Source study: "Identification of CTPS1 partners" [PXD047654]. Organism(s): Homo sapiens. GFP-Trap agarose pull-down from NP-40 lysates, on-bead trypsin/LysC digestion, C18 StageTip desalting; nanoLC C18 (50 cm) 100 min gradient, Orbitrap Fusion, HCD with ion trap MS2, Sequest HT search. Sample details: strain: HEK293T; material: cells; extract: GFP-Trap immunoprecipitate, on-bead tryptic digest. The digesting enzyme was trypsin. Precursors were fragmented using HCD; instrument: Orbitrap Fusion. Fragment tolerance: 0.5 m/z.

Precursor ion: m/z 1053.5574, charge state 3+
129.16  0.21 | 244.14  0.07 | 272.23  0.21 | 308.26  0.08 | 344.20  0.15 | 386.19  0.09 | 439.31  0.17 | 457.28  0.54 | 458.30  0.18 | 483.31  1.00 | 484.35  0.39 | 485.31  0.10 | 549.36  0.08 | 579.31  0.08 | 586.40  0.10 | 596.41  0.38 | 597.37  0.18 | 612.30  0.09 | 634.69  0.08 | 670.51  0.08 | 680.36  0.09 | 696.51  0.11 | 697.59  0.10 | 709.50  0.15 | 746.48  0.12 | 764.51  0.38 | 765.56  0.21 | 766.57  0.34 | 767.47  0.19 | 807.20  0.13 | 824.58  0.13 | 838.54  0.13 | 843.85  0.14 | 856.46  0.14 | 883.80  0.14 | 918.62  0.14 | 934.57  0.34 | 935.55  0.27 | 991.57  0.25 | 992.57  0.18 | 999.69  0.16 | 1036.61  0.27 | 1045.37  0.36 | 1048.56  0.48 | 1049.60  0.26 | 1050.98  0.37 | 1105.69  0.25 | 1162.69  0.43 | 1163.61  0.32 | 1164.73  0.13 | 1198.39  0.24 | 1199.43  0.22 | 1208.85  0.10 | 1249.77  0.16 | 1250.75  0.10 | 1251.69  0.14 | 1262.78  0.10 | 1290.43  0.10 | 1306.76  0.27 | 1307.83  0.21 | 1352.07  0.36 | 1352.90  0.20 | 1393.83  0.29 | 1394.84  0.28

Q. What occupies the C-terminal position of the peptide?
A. Arginine, R.

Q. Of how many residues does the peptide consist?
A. Number of residues: 33.

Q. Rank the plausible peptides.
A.
  NTKLPPLPGSGSILENFSGSGGGGPAGLLPNPR, 99%

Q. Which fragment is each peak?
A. y4 = 483.31 | b4 = 457.28 | y11 = 1048.56 | y13 = 1162.69 | y4 M+1 = 484.35 | y5 = 596.41 | b7 = 764.51 | y29^2 = 1352.07 | y7 = 766.57 | y9 = 934.57 | y13 M+1 = 1163.61 | y16 = 1393.83 | y16 M+1 = 1394.84 | y15 = 1306.76 | y11 M+1 = 1049.60 | y10 = 991.57 | y12 = 1105.69 | y26^2 = 1198.39 | b7 M+1 = 765.56 | y15 M+1 = 1307.83 | y2 = 272.23 | y7 M+1 = 767.47 | y5 M+1 = 597.37 | y10 M+1 = 992.57 | b4 M+1 = 458.30 | b4-H2O = 439.31 | y14 = 1249.77 | y6 = 709.50 | b3 = 344.20 | b9 = 918.62 | b7-H2O = 746.48 | y14 M+1 = 1250.75 | b13 = 1262.78 | y3 = 386.19 | y5-NH3 = 579.31

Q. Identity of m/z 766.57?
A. What appears at m/z 766.57 is y7, namely the last 7 residues (GLLPNPR), charge 1+.

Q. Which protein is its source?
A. Zinc finger protein GLI2 (GLI2, P10070), residues 755 to 787.

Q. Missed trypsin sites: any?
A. Yes, 1: after K3.